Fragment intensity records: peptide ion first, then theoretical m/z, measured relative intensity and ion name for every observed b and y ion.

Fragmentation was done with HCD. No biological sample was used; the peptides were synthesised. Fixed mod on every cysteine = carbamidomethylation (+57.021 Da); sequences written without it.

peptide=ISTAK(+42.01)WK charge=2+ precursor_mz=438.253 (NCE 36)
147.113	34	y1
201.123	29	b2
272.160	22	b5^2+
333.192	89	y2
503.298	43	y3
574.335	50	y4
675.382	51	y5
762.414	100	y6

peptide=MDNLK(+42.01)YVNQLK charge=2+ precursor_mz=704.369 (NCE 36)
147.113	24	y1
247.075	62	b2
260.197	25	y2
361.118	84	b3
388.255	14	y3
474.202	12	b4
502.298	68	y4
601.367	49	y5
644.307	10	b5
764.430	100	y6
934.536	63	y7
1047.620	12	y8
1161.663	4	y9

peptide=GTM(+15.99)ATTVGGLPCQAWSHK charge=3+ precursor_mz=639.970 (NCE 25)
147.113	3	y1
159.076	9	b2
284.172	2	y2
306.112	20	b3
371.204	8	y3
377.149	15	b4
458.708	2	y7^2+
478.197	9	b5
507.235	100	y8^2+
557.283	9	y4
563.777	3	y9^2+
592.287	12	y10^2+
620.798	61	y11^2+
670.332	32	y12^2+
720.856	58	y13^2+
771.380	64	y14^2+
792.356	5	b9
806.899	67	y15^2+
880.416	28	y16^2+
916.409	6	y7
1013.462	76	y8
1183.568	2	y10
1240.589	11	y11
1339.658	2	y12